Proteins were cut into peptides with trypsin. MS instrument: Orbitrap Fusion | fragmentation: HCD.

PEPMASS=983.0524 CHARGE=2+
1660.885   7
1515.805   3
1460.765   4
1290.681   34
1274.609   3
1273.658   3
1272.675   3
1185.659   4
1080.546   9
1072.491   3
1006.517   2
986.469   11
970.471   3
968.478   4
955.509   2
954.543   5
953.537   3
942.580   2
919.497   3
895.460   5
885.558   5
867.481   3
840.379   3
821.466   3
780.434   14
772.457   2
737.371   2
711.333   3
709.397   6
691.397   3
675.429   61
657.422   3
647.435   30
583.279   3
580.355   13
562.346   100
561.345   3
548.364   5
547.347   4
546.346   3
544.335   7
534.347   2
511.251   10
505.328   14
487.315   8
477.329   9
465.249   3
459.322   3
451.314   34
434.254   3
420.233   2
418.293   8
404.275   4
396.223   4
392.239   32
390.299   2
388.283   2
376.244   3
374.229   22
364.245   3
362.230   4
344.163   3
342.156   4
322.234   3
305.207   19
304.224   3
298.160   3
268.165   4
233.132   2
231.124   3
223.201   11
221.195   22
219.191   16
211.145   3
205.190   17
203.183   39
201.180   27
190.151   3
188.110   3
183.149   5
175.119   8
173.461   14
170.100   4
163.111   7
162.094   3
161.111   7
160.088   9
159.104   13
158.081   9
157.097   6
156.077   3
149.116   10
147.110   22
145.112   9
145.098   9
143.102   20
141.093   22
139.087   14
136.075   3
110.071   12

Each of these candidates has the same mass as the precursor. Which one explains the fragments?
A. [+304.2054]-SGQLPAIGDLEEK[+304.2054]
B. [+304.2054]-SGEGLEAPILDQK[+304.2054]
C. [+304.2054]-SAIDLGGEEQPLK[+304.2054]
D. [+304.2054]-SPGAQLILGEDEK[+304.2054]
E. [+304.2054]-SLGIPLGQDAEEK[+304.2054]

Final answer: E, [+304.2054]-SLGIPLGQDAEEK[+304.2054].

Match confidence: 99%
Marked peaks: 268.165: int(GIP), 364.245: a1, 392.239: b1, 396.223: int(PLGQ), 451.314: y1, 477.329: a2, 487.315: b2-H2O, 505.328: b2, 534.347: a3, 544.335: b3-H2O, 562.346: b3, 580.355: y2, 647.435: a4, 657.422: b4-H2O, 675.429: b4, 691.397: y3-H2O, 709.397: y3, 780.434: y4, 885.558: b6, 895.460: y5, 942.580: b7, 1006.517: y6-NH3, 1080.546: y7, 1185.659: b9, 1272.675: y9-H2O, 1273.658: y9-NH3, 1290.681: y9, 1460.765: y11